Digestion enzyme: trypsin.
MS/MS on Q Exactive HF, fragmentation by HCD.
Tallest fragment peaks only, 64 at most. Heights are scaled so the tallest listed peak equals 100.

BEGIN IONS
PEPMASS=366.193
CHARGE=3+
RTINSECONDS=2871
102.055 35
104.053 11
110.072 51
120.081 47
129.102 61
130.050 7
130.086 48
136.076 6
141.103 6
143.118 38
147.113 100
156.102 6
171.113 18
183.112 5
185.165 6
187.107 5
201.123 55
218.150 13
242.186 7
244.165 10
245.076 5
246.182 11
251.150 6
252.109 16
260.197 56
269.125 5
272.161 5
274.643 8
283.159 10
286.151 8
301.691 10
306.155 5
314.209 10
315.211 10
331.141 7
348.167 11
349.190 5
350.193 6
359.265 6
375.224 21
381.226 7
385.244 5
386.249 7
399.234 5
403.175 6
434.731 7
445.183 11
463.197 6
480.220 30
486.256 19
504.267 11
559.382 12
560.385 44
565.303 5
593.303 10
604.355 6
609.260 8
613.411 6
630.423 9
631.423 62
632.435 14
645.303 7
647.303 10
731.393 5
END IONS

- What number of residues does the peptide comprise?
  The peptide is 9 residues long.

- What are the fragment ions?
  147.113 -> y1 | 260.197 -> y2 | 375.224 -> y3 | 504.267 -> y4 | 731.393 -> y6 | 434.731 -> y7++ | 480.220 -> b4 | 593.303 -> b5 | 129.102 -> y1-H2O | 130.086 -> y1-NH3 | 242.186 -> y2-H2O | 486.256 -> y4-H2O | 348.167 -> b3-H2O | 463.197 -> b4-NH3 | 201.123 -> a2 | 245.076 -> ED internal | 251.150 -> IH internal | 252.109 -> HN internal | 102.055 -> immonium E | 110.072 -> immonium H

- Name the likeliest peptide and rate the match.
  #1 DIHNLEDIK, 0.99

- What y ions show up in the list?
  y1, y2, y3, y4, y6 and y7.

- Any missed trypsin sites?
  There are none.

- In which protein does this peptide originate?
  Laminin subunit gamma-1 (Lamc1, P02468), residues 1583 to 1591.

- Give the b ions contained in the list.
  b4 and b5.